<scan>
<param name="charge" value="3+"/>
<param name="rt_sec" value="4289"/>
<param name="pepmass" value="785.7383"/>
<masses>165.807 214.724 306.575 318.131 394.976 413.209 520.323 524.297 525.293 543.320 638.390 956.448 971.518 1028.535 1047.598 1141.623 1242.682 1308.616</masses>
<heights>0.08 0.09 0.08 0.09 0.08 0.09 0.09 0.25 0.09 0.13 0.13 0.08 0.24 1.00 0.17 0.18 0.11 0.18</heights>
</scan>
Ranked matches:
1) DSSLGPGRGEGPPTPPSQPPLSPK 0.60
Observed mass: 2354.193 Da
Matched peaks: [(524.297, "y10++"), (1308.616, "b14+"), (638.390, "y6+"), (956.448, "b10+")]

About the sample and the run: Biological source: Mus musculus. Protein digestion was performed with trypsin. Run on Orbitrap Exploris 480, fragmented with HCD.